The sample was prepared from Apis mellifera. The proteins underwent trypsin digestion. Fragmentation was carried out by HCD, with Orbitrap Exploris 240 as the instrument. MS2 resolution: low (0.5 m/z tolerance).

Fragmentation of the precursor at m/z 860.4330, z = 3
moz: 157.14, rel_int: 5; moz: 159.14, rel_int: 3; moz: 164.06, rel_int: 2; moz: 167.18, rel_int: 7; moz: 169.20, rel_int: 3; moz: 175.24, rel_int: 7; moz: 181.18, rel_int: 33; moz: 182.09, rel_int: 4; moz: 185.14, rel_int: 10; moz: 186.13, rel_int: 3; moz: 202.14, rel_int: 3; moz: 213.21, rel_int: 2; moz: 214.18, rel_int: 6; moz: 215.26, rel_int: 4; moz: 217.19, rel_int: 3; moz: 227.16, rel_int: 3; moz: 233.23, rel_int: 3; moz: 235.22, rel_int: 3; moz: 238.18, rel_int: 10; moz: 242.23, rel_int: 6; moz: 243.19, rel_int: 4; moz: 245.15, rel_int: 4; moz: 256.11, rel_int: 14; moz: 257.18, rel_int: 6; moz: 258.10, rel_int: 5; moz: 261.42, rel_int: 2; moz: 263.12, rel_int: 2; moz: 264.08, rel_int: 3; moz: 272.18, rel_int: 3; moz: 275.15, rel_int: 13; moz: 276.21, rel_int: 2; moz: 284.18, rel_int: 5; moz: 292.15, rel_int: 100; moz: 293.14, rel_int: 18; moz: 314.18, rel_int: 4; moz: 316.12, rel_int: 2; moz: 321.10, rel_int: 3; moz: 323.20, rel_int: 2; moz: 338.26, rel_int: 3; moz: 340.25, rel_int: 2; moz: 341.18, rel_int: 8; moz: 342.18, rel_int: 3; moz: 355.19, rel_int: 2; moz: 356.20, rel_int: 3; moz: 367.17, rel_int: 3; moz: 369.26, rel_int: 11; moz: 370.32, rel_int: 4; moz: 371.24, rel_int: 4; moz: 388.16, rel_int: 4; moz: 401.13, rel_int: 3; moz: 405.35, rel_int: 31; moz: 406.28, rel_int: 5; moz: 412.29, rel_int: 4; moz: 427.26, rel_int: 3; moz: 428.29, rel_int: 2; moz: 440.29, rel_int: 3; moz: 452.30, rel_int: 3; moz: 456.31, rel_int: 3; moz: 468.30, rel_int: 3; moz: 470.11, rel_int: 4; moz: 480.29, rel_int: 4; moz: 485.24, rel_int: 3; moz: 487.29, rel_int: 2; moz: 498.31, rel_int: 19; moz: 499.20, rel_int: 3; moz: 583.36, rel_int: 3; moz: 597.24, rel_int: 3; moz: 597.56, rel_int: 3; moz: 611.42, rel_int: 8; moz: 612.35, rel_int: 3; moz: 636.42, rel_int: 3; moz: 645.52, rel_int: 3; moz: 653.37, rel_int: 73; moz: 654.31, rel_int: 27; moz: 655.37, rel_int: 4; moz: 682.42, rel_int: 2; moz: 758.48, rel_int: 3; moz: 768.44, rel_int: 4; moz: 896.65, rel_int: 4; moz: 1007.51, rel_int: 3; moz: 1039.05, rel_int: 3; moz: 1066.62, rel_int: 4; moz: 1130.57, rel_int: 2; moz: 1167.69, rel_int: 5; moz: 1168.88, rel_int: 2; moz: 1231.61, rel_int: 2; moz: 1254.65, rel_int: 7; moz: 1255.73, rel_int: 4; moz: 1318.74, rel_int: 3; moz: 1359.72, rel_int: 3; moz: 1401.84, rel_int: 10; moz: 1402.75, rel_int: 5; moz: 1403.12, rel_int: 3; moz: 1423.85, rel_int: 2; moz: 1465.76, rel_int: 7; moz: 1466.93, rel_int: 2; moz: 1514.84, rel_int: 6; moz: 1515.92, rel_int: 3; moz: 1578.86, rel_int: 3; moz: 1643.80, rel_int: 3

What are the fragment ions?
175.24 -> y1 | 338.26 -> y2 | 485.24 -> y3 | 653.37 -> y5 | 768.44 -> y6 | 896.65 -> y7 | 1130.57 -> y9 | 1231.61 -> y10 | 1318.74 -> y11 | 1465.76 -> y12 | 1578.86 -> y13 | 292.15 -> b2 | 405.35 -> b3 | 468.30 -> y3-NH3 | 636.42 -> y5-NH3 | 275.15 -> b2-NH3 | 487.29 -> b4-NH3 | 583.36 -> b5-H2O | 406.28 -> b3 isotope | 654.31 -> y5 isotope | 1466.93 -> y12 isotope

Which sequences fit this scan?
YQIVPSALEIFSTSM[+15.9949]KDPAFYR (99%)